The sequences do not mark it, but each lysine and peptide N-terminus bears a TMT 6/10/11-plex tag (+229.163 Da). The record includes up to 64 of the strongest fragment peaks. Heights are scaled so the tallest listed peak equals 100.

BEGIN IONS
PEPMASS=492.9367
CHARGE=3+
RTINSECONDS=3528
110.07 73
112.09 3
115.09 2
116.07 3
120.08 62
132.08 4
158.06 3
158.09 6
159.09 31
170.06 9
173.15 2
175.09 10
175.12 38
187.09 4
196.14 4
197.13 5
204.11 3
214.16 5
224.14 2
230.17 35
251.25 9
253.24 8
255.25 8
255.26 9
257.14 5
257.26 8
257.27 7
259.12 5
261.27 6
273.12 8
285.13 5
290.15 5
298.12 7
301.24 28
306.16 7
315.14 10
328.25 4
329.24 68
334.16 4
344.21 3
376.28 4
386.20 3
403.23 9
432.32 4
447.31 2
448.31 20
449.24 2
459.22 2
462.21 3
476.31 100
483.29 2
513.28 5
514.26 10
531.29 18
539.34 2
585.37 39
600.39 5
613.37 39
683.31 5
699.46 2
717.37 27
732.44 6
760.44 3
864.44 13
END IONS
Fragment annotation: 175.12: y(1) +R; 290.15: y(2) +D; 403.23: y(3) +I; 531.29: y(4) +Q; 717.37: y(5) +W; 864.44: y(6) +F; 329.24: b(1) +V; 476.31: b(2) +F; 613.37: b(3) +H; 760.44: b(4) +F; 158.09: y(1)-NH3; 273.12: y(2)-NH3; 386.20: y(3)-NH3; 513.28: y(4)-H2O; 514.26: y(4)-NH3; 257.14: y(4)-H2O^2; 301.24: a(1); 448.31: a(2); 585.37: a(3); 732.44: a(4); 285.13: FH internal; 306.16: FW-CO internal; 315.14: WQ internal; 334.16: FW internal; 462.21: FWQ internal; 110.07: imm. H; 112.09: imm. R-NH3; 120.08: imm. F; 159.09: imm. W; 230.17: intact tag
Sequence: VFHFWQIDR
Match confidence: very high, 99%
Modifications: only the fixed ones; Precursor mass error: +0.4 ppm; Intensity explained: 81%; Cleavages seen: 8 of 8; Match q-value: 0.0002; Source protein: Oil body-associated protein 1A (KIW84_052913, A0A9D4WRN6); Location: 143-151; Order not fixed by the main ion series: none

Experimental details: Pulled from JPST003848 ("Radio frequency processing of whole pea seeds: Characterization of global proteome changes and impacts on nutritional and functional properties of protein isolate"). The sample material stems from Lathyrus oleraceus subsp. oleraceus. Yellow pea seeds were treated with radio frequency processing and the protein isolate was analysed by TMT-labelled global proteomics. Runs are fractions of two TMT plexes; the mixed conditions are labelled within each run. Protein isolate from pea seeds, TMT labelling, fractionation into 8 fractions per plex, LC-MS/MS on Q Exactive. The sample: material: seed protein isolate. The sample was digested using trypsin. Data acquired on Q Exactive.